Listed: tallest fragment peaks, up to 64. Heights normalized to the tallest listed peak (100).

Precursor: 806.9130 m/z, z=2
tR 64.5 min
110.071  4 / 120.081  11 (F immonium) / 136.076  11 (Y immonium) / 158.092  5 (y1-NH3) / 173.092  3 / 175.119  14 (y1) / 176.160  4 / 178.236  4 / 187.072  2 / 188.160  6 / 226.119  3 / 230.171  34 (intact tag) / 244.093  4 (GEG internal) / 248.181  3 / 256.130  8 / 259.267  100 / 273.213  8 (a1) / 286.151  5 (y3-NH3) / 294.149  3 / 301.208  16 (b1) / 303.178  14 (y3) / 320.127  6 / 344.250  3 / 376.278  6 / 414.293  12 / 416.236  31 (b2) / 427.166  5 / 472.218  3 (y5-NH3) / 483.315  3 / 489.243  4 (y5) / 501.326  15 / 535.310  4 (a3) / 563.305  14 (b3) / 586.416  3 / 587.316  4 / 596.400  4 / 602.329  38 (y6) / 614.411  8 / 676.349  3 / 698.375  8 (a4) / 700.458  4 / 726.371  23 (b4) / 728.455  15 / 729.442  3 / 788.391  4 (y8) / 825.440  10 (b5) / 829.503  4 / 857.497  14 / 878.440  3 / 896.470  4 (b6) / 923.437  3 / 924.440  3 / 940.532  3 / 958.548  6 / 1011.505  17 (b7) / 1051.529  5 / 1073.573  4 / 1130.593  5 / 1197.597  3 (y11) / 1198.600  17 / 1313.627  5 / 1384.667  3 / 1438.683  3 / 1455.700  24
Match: [TMT6plex]-ADFYVADIGEGAR
Estimated probability: 0.99
Calculated monoisotopic mass: 1611.8096 Da
Intensity explained: 46%
Bonds covered: 10 of 12
Protein: Galactokinase (galK, P39574)
Position in protein: 373-385
Measured neutral mass: 1611.811 Da
Order taken from the database: G9-E10, G11-A12

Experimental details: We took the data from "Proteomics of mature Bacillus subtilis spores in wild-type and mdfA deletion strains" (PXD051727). Taxonomy: Bacillus subtilis PY79. Sample details: strain: PY79; material: mature spores; extract: high pH reversed-phase peptide fraction; fraction: 2. Digestion was done with trypsin. The data come from Orbitrap Fusion.